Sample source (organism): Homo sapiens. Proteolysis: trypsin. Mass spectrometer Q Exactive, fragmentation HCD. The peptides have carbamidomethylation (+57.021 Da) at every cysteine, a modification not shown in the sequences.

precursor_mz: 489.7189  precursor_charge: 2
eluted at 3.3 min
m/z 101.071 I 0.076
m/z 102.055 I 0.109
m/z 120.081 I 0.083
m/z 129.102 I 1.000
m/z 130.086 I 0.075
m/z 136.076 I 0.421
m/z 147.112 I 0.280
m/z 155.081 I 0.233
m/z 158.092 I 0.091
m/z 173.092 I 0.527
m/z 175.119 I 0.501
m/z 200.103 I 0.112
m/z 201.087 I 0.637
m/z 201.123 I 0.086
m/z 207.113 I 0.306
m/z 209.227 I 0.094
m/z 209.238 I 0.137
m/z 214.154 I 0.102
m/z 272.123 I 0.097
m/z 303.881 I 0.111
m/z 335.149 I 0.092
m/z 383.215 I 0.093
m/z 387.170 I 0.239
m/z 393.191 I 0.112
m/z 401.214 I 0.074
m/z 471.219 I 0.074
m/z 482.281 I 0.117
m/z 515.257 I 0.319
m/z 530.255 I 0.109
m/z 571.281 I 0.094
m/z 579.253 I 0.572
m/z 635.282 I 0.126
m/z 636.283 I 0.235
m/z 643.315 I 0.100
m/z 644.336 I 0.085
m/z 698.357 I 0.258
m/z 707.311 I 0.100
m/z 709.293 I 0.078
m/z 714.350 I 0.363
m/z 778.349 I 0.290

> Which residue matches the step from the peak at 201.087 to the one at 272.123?
Spacing 71.036 -> alanine (A), residue mass 71.037.

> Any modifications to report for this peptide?
Yes. To report: oxidation on M8.

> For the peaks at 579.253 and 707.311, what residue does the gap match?
The spacing comes out at 128.058. That corresponds to glutamine (Q), residue mass 128.059.

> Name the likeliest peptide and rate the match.
AEAQGEAM[Oxidation]R
Probability: 99%

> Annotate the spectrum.
immonium Q 101.071, immonium E 102.055, y(1)-NH3 158.092, a(2) 173.092, y(1) 175.119, b(2) 201.087, b(3) 272.123, y(3) 393.191, y(5)-CH4SO 515.257, y(5) 579.253, y(6)-CH4SO 643.315, y(6) 707.311, y(7)-CH4SO 714.350, y(7) 778.349